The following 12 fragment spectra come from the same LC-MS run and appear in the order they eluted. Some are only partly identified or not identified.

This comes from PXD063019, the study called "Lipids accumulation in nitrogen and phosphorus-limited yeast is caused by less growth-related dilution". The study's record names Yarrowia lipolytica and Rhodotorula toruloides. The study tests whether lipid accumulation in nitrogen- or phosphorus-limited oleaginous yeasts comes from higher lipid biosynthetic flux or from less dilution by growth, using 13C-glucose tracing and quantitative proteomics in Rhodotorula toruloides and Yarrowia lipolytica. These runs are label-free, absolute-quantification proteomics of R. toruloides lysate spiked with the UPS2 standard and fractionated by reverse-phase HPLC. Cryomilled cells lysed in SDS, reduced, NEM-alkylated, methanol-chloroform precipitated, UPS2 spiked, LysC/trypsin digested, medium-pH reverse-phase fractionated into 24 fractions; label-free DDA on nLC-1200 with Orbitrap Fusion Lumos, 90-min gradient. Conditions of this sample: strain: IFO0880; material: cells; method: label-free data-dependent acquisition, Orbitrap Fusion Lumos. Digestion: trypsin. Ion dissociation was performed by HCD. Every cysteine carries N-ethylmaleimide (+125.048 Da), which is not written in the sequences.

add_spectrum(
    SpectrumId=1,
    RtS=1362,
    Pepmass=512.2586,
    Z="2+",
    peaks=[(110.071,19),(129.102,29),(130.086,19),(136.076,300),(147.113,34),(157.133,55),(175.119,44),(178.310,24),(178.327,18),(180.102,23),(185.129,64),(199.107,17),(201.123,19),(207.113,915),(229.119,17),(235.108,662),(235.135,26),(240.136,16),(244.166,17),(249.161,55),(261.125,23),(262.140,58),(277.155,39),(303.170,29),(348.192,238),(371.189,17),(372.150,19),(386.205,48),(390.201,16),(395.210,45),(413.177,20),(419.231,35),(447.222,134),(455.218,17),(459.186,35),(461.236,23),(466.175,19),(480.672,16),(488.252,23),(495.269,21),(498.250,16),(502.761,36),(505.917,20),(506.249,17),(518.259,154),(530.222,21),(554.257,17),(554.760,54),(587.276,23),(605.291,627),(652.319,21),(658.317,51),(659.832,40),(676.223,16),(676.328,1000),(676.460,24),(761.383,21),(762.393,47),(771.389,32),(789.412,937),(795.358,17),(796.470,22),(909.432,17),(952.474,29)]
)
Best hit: AYLASAGQDK (0.99)
Modified residues: none; Molecular formula: C44H70N12O16; Bonds covered: 9 of 9; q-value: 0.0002
Fragment matches:
129.10  y1-18
130.09  y1-17
136.08  imm Y
147.11  y1
157.13  internal LA-28
185.13  internal LA
207.11  a2
235.11  b2
249.16  internal YL-28
262.14  y2
277.16  internal YL
348.19  b3
372.15  internal AGQD
386.21  y8-18^2
390.20  y3
395.21  y8^2
419.23  b4
447.22  y4
488.25  b5-18
518.26  y5
587.28  y6-18
605.29  y6
658.32  y7-18
676.33  y7
789.41  y8
952.47  y9

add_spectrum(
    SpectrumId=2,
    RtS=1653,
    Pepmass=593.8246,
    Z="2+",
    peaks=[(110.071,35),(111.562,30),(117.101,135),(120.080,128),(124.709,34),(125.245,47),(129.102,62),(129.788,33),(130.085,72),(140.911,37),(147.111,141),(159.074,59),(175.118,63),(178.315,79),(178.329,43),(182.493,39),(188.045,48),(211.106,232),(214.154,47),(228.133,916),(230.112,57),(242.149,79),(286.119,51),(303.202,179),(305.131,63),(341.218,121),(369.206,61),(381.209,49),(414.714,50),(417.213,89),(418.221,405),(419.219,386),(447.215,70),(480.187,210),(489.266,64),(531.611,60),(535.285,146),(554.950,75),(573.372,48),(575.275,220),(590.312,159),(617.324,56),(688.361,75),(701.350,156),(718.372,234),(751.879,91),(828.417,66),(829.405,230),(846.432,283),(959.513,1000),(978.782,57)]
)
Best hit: VQIQQTADGVK (0.99)
Modified residues: none; Molecular formula: C50H87N15O18; Bonds covered: 7 of 10; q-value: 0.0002
Fragment matches:
129.10  y1-18
130.09  y1-17
147.11  y1
211.11  b2-17
214.15  internal QI-28
228.13  b2
230.11  internal QT
242.15  internal QI
303.20  y3
341.22  b3
414.71  y8-18^2
489.27  y5
535.29  y10-18^2
590.31  y6
701.35  y7-17
718.37  y7
828.42  y8-18
829.41  y8-17
846.43  y8
959.51  y9

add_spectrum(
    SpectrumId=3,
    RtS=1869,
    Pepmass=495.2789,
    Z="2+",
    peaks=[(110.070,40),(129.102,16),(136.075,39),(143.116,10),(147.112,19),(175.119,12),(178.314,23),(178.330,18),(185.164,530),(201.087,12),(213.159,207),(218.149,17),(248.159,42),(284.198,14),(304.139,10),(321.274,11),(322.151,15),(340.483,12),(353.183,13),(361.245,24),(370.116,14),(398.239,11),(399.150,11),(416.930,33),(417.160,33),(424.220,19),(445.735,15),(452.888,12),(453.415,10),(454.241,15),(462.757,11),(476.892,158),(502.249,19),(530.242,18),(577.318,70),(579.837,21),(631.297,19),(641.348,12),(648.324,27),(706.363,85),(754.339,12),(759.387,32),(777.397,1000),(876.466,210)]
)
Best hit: IVAESEITK (0.99)
Modified residues: none; Molecular formula: C43H76N10O16; Bonds covered: 7 of 8; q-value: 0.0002
Fragment matches:
129.10  y1-18
147.11  y1
185.16  a2
201.09  internal AE
213.16  b2
248.16  y2
284.20  b3
361.25  y3
417.16  internal AESE
577.32  y5
706.36  y6
759.39  y7-18
777.40  y7
876.47  y8

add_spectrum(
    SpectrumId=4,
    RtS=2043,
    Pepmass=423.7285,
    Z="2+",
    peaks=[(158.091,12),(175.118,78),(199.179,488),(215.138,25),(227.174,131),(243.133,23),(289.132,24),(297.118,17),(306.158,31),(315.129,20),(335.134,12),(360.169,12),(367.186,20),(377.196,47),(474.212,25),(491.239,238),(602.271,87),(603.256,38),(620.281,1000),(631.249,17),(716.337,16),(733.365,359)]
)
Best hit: LLENAMR (0.75); ILENAMR (0.20)
Mass alone cannot separate the I and L versions.
Fragment matches (top candidate):
158.09  y1-17
175.12  y1
199.18  a2
215.14  internal LE-28
227.17  b2
243.13  internal LE
289.13  y2-17
297.12  internal ENA-18
306.16  y2
315.13  internal ENA
360.17  y3-17
367.19  y6^2
377.20  y3
474.21  y4-17
491.24  y4
602.27  y5-18
603.26  y5-17
620.28  y5
716.34  y6-17
733.37  y6

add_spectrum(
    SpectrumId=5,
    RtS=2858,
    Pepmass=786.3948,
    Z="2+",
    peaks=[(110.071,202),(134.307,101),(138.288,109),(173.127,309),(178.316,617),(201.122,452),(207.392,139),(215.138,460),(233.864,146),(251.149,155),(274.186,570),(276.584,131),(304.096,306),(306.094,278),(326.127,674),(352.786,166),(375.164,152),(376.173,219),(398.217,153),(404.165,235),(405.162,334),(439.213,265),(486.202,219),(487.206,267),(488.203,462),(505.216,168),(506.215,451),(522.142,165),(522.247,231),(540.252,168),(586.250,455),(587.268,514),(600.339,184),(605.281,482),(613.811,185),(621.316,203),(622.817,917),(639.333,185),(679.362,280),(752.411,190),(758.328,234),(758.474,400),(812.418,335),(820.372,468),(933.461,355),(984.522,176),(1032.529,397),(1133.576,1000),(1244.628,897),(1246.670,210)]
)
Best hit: MGHITVLGTSDADVR (0.90)
Modified residues: none; Molecular formula: C65H110N20O23S; Bonds covered: 6 of 14; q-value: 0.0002
Fragment matches:
110.07  imm H
274.19  y2
326.13  b3
439.21  b4
522.25  b5-18
540.25  b5
621.32  b6-18
639.33  b6
752.41  b7
820.37  y8
933.46  y9
1032.53  y10
1133.58  y11
1246.67  y12

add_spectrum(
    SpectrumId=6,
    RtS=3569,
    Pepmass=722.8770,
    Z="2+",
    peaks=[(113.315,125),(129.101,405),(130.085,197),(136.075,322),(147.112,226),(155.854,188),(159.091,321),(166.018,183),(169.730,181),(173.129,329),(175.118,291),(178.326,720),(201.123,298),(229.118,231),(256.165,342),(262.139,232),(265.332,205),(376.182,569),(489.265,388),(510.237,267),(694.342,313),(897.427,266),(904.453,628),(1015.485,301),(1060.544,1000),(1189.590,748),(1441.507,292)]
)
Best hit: AAIEGVNGMLLNDK (0.99)
Modified residues: none; Molecular formula: C61H105N17O21S; Bonds covered: 7 of 13; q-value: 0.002
Fragment matches:
129.10  y1-18
130.09  y1-17
147.11  y1
256.17  b3
262.14  y2
376.18  y3
489.27  y4
904.45  y8
1060.54  y10
1189.59  y11

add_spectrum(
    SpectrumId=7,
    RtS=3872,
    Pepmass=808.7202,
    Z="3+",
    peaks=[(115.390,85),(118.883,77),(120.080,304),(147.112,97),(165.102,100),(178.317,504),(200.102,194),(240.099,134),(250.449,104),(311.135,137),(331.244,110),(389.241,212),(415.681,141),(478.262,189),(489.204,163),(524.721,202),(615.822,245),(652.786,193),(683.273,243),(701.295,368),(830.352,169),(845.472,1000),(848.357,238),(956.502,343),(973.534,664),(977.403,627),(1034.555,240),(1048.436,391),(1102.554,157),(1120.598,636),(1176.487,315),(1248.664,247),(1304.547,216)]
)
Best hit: DHSM(ox)LTFEAQQFQGTNAIIEK (0.99)
Modified residues: oxidation on M4; Molecular formula: C105H162N28O36S; Bonds covered: 10 of 20; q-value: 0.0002
Fragment matches:
120.08  imm F
147.11  y1
200.10  internal AQ
389.24  y3
415.68  b7-18^2
478.26  y9-18^2
489.20  b8^2
524.72  b9^2
615.82  y11-18^2
652.79  b11^2
683.27  b6-18
701.30  b6
830.35  b7-18
845.47  y8
848.36  b7
956.50  y9-17
973.53  y9
977.40  b8
1048.44  b9
1120.60  y10
1176.49  b10
1248.66  y11
1304.55  b11

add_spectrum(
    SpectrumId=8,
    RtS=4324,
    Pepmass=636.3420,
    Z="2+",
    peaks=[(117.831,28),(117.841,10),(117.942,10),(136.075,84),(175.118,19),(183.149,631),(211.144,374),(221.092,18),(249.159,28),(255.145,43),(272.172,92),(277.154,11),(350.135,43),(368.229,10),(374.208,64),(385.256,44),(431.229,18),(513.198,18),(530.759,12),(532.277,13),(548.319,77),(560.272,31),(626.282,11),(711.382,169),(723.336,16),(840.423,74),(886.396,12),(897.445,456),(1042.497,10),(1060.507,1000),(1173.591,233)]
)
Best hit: MLDSLVNLPNR (0.50); KRQASCSLPR as its M+1 isotope (0.15); MLDSLVNLNPR (0.05); something unlisted (0.30)
Fragment matches (top candidate):
175.12  y1
532.28  a5
560.27  b5

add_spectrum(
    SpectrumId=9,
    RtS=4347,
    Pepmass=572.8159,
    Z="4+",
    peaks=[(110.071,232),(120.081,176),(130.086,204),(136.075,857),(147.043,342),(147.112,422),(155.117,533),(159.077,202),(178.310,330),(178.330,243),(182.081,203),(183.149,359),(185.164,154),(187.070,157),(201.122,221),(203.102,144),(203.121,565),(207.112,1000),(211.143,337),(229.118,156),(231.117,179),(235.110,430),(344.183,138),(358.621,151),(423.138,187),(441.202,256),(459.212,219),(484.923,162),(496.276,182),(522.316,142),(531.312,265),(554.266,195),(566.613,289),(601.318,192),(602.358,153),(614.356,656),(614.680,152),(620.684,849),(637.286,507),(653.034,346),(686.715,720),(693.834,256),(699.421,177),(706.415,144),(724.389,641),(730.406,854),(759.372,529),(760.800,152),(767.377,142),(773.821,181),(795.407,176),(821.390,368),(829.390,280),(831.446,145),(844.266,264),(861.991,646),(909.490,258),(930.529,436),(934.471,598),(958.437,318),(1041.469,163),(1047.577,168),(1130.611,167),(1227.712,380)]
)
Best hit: VMTPHPDVALPSLSIQDALRK (0.99)
Modified residues: none; Molecular formula: C101H170N28O30S; Bonds covered: 11 of 20; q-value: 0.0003
Fragment matches:
110.07  imm H
130.09  y1-17
147.11  y1
203.12  a2
231.12  b2
496.28  internal PDVAL
522.32  y9^2
602.36  y5
614.36  y11^2
620.68  y17^3
653.03  y18^3
686.72  y19^3
706.42  y13^2
730.41  y20^3
861.99  y16^2
930.53  y8
1227.71  y11

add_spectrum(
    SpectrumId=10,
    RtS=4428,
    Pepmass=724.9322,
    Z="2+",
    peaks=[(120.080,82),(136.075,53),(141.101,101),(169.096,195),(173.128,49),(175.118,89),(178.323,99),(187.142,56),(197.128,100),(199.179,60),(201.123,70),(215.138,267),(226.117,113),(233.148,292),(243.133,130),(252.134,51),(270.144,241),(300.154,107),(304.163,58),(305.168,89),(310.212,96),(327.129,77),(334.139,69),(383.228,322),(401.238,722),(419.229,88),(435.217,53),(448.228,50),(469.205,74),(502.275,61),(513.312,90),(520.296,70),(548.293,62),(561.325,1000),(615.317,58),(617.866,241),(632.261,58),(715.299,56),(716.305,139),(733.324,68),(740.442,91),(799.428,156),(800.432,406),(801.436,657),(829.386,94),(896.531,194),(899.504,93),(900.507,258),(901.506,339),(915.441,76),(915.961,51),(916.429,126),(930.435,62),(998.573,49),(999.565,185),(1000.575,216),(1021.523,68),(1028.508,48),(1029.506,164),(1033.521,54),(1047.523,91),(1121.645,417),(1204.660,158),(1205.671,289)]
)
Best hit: LTLPQGVNLPAGIR (0.90)
Modified residues: none; Molecular formula: C65H113N19O18; Bonds covered: 6 of 13; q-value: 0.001
Fragment matches:
175.12  y1
187.14  a2
197.13  b2-18
215.14  b2
226.12  internal PAG
310.21  b3-18
513.31  y5
561.33  y11^2
617.87  y12^2
740.44  y7
896.53  y9
1121.65  y11

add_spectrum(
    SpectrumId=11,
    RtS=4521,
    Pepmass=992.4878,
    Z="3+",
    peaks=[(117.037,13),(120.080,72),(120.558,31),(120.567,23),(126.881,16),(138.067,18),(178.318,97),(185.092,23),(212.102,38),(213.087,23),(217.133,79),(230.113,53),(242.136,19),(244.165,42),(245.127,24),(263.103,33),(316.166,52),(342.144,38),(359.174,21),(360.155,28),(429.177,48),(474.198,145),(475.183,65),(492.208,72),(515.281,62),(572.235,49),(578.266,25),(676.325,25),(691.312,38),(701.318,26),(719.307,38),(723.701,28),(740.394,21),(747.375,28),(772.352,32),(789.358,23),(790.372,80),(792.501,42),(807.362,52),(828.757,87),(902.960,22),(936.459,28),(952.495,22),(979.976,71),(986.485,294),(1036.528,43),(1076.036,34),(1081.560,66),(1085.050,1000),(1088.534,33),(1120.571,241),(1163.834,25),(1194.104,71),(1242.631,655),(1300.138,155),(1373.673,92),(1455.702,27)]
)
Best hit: QTFDPFAPLSSSTSTNGRPPFPQPSSPK (0.90)
Modified residues: none; Molecular formula: C133H199N35O43; Bonds covered: 13 of 27; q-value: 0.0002
Fragment matches:
120.08  imm F
185.09  internal PS
212.10  b2-18
213.09  b2-17
217.13  internal PF-28
230.11  b2
244.17  y2
245.13  internal PF
263.10  internal FD
316.17  internal PFA
359.17  b3-18
360.16  b3-17
474.20  b4-18
475.18  b4-17
492.21  b4
515.28  y5
572.24  b5-17
719.31  b6-17
740.39  y7
789.36  b7-18
807.36  b7
936.46  y18^2
979.98  y19^2
986.49  prec-18^3
1036.53  y20^2
1076.04  y21-18^2
1081.56  y10
1085.05  y21^2
1120.57  y22^2
1194.10  y23^2
1242.63  y24^2
1300.14  y25^2
1373.67  y26^2

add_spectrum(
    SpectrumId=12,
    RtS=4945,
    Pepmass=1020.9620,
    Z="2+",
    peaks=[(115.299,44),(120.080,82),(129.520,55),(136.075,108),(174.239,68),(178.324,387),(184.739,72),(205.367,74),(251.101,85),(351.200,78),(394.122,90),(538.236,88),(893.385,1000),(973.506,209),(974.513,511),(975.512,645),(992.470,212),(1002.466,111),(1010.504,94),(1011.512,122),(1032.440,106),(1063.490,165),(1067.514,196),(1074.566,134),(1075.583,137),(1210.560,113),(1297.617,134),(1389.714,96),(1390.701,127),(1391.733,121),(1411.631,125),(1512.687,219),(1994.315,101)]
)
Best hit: GGWEVTNSFAVPFEEDEK (0.90)
Modified residues: none; Molecular formula: C92H129N21O32; Bonds covered: 6 of 17; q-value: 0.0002
Fragment matches:
120.08  imm F
893.39  y7
992.47  y8
1032.44  b10-17
1063.49  y9
1210.56  y10
1411.63  y12
1512.69  y13